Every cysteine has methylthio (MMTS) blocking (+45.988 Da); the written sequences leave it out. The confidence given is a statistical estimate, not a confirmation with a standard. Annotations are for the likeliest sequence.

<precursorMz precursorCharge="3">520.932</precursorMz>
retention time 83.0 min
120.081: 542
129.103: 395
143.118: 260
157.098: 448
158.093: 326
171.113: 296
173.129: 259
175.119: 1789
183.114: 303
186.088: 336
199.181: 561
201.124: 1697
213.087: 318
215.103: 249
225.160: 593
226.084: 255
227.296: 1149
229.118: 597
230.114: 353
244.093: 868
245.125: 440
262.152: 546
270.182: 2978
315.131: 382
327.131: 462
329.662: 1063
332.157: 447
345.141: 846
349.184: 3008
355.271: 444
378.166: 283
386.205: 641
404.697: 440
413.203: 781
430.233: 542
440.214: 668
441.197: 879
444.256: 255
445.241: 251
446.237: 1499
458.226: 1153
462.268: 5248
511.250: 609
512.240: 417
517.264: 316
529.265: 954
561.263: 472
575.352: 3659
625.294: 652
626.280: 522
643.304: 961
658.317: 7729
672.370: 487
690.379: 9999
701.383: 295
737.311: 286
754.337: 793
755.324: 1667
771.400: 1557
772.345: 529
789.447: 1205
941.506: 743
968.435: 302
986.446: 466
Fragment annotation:
ion	m/z
y1	175.119
y2	262.152
y3	349.184
y4	462.268
y5	575.352
y6	690.379
y7	789.447
b2	230.114
b3	345.141
b4	458.226
b5	529.265
b6	643.304
b7	772.345
b9	986.446
y1-17	158.093
y2-17	245.125
y3-17	332.157
y4-18	444.256
y4-17	445.241
y6-18	672.370
b2-17	213.087
b3-18	327.131
b4-18	440.214
b4-17	441.197
b5-18	511.250
b5-17	512.240
b6-18	625.294
b6-17	626.280
b7-18	754.337
b7-17	755.324
b9-18	968.435
a4	430.233
LS-28 internal	173.129
LS-18 internal	183.114
AN internal	186.088
LS internal	201.124
VD internal	215.103
NE-18 internal	226.084
DI internal	229.118
NE internal	244.093
ANE internal	315.131
Interpretation: QTDIANEVDILSSR
Confidence in the match: 99%
PTMs: none; Chemical formula: C64H109N19O26; Calculated monoisotopic mass: 1559.7791 Da; Explained intensity: 66%; Bond coverage: 12 of 13; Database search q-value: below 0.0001; Observed mass: 1559.774 Da; Order not fixed by the main ion series: Q1-T2

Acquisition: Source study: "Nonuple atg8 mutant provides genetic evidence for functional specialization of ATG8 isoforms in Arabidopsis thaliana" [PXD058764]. Sample source (organism): Arabidopsis thaliana. Sample details: strain: Col-0; material: seedlings, 7-day-old; extract: streptavidin pull-down of biotinylated proteins, on-bead trypsin digest. Proteins were proteolysed with trypsin. Spectra from Orbitrap Exploris 480, fragmentation method HCD.